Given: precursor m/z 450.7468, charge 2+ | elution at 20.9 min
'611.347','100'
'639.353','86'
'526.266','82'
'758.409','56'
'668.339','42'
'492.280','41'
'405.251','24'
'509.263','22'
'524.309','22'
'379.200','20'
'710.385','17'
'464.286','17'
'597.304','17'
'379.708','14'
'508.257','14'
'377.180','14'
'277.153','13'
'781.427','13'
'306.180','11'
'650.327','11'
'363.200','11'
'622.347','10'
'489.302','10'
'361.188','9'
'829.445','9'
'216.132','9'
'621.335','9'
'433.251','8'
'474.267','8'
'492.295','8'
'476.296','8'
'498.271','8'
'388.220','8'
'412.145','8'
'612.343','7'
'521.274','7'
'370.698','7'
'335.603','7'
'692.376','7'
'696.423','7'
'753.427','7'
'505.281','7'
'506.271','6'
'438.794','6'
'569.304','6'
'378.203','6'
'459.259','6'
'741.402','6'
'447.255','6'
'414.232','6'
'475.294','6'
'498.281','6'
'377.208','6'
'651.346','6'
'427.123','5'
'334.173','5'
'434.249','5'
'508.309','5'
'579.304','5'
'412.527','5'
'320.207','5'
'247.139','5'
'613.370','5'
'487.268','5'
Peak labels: 524.31 -> y4 | 611.35 -> y5 | 306.18 -> y5(2+) | 758.41 -> y6 | 379.71 -> y6(2+) | 829.45 -> y7 | 377.18 -> b4 | 505.28 -> b5 | 668.34 -> b6 | 781.43 -> b7 | 378.20 -> y3-H2O | 370.70 -> y6-H2O(2+) | 487.27 -> b5-H2O | 650.33 -> b6-H2O | 753.43 -> a7 | 361.19 -> internal-SKY-H2O | 363.20 -> internal-FSK | 379.20 -> internal-SKY | 405.25 -> internal-KYL | 492.28 -> internal-SKYL | 526.27 -> internal-FSKY
Proposed peptide: AAFSKYLT
Conf.: 0.99
PTMs: none; Elemental formula: C43H65N9O12; Monoisotopic mass: 899.4753 Da; Bonds covered: 7 of 7; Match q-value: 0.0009; Precursor neutral mass: 899.479 Da; Order not fixed by the main ion series: none

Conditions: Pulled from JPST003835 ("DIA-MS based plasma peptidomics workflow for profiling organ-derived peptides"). The sample was obtained from Mus musculus. Sample details: material: kidney; extract: endogenous peptide extract. A protease was not used on the sample before the peptides were measured. The experiment used timsTOF HT as its mass spectrometer.